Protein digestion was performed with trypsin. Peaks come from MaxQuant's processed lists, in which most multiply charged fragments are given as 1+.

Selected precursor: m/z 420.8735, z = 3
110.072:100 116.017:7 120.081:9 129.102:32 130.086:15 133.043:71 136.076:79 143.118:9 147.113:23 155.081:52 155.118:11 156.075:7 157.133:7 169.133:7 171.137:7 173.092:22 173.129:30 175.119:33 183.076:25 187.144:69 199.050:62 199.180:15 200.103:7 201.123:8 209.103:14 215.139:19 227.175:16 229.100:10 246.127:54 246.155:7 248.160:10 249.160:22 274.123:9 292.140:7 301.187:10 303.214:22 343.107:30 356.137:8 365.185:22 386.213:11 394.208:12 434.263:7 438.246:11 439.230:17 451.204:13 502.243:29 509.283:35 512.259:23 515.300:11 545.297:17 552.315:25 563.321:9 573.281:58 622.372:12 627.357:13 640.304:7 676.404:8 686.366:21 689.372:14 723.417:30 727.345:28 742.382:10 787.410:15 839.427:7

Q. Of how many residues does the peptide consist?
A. Its length is 11 residues.

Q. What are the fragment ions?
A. y1 +K = 147.113, y3 +M(+15.99)A = 365.185, y4 +H = 502.243, y5 +A = 573.281, y6 +I = 686.366, y7 +T = 787.410, y7(2+) = 394.208, y1-H2O = 129.102, y1-NH3 = 130.086, y2-NH3 = 201.123, y3-CH4SO = 301.187, y4-CH4SO = 438.246, y5-CH4SO = 509.283, y7-CH4SO = 723.417, b2-H2O = 183.076, b3-H2O = 343.107, a2 = 173.092, internal-AHM(+15.99) = 356.137, Imm-H = 110.072, Imm-C(cam) = 133.043

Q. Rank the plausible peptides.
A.
- EAC(+57.02)ITIAHM(+15.99)AK, 99%

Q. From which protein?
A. LOW QUALITY PROTEIN: CLIP-associating protein (LOC118280082, A0A9R0F4G4, Spodoptera frugiperda), residues 416 to 426; number of other genes with the same peptide: 2.

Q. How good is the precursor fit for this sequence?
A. Compared with the calculated m/z (420.8740), the error amounts to -1.2 ppm.